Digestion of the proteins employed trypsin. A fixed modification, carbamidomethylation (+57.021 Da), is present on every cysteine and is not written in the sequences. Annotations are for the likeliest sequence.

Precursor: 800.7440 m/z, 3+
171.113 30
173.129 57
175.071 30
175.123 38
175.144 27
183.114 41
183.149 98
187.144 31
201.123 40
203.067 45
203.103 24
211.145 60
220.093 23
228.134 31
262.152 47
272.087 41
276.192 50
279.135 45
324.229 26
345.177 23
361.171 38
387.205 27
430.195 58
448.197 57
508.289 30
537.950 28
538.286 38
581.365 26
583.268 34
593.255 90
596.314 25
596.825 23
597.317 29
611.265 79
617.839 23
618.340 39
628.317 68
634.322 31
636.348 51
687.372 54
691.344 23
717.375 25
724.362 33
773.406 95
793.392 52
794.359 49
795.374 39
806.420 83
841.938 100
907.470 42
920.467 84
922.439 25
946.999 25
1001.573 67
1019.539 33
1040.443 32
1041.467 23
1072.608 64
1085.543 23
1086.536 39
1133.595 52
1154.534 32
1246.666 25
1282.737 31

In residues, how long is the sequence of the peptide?
20 residues.

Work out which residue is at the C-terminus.
The residue is arginine (R).

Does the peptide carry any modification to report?
None.

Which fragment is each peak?
508.289 -> y4+, 636.348 -> y5+ +Q, 773.406 -> y6+ +H, 387.205 -> y6++, 920.467 -> y7+ +F, 1019.539 -> y8+ +V, 1133.595 -> y9+ +N, 1246.666 -> y10+ +I, 907.470 -> y15++, 724.362 -> b6+, 1041.467 -> b9+ +MEG, 1154.534 -> b10+ +I, 634.322 -> b11++ +I, 691.344 -> b12++ +N, 618.340 -> y5-H2O+

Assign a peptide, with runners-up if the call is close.
1) TKLEDHMEGIINVFHQFSVR: high